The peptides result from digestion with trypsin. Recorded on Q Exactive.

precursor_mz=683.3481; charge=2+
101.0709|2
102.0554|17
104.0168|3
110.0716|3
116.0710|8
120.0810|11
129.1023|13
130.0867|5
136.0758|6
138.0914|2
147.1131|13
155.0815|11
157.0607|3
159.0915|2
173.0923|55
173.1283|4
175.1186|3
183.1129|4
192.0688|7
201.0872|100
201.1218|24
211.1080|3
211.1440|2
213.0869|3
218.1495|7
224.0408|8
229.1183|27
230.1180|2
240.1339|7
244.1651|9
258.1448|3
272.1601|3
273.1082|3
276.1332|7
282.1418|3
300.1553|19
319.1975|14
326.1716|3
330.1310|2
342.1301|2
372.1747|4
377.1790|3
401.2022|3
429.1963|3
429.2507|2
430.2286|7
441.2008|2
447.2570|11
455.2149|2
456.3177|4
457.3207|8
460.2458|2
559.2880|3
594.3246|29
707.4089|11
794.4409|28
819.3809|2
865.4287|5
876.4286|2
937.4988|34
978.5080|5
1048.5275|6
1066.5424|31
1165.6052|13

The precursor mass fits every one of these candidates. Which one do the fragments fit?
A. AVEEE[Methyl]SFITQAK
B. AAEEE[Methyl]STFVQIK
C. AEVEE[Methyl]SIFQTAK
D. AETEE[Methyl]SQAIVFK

Candidate C. Looking at matched b and y ions, we get 9 for A, 1 for B, 13 for C and 3 for D.

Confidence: 90%
Ion assignments: 101.07 = imm(Q); 102.06 = imm(E); 120.08 = imm(F); 129.10 = y1-H2O; 130.09 = y1-NH3; 147.11 = y1; 173.09 = a2; 201.09 = b2; 201.12 = y2-NH3; 211.11 = int EV-H2O; 218.15 = y2; 229.12 = int EV; 272.16 = a3; 273.11 = int EE[Methyl]; 276.13 = int FQ; 282.14 = b3-H2O; 300.16 = b3; 319.20 = y3; 372.17 = int VEE[Methyl]; 377.18 = int FQT; 401.20 = a4; 429.20 = b4; 430.23 = y4-NH3; 447.26 = y4; 460.25 = y8-H2O^2; 594.32 = y5; 707.41 = y6; 794.44 = y7; 937.50 = y8; 1048.53 = y9-H2O; 1066.54 = y9; 1165.61 = y10